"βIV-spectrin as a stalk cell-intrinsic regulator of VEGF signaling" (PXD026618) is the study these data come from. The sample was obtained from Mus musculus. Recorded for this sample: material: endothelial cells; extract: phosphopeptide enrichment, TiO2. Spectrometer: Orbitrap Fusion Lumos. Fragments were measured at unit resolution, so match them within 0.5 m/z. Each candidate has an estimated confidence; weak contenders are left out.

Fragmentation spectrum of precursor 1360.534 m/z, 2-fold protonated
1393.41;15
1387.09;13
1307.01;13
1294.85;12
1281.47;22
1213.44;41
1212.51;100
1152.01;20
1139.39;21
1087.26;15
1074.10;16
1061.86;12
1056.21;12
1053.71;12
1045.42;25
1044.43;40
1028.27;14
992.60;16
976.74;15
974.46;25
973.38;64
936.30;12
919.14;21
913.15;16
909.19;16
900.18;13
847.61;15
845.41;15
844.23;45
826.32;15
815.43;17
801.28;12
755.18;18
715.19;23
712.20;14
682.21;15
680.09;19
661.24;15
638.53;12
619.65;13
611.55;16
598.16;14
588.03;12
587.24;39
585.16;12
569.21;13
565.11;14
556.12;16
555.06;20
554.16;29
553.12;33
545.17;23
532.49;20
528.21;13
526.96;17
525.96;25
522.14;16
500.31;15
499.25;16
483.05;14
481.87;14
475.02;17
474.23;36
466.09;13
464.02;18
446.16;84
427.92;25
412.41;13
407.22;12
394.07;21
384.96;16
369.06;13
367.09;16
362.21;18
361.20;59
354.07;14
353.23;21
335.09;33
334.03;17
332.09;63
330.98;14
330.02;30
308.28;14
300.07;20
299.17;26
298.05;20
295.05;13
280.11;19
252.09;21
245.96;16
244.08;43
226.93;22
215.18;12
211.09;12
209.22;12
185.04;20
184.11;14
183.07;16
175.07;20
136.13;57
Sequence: DSDQVAQS[+79.9663]DGEES[+79.9663]PAAEEQLLGER (very strong)
Modifications: phosphorylation on S8 and phosphorylation on S13
Calculated mass: 2719.0535 Da
Matched intensity: 36%
Bond coverage: 10 of 23
Organism: Mus musculus
Precursor neutral mass: 2719.053 Da
Residues whose order the peaks leave open: D1-Q4, A6-S13, P14-A15, G22-R24
Peak annotations:
361.20 → y_3
474.23 → y_4
587.24 → y_5
715.19 → y_6
844.23 → y_7
973.38 → y_8
1044.43 → y_9
1212.51 → y_11
446.16 → b_4
545.17 → b_5
569.21 → y_5-H2O
826.32 → y_7-H2O
1281.47 → y_12-H3PO4
185.04 → b_2-H2O
427.92 → b_4-H2O
528.21 → b_5-NH3
598.16 → b_6-H2O
175.07 → y_1 or a_2
362.21 → y_3 13C
845.41 → y_7 13C
974.46 → y_8 13C
1045.42 → y_9 13C
1213.44 → y_11 13C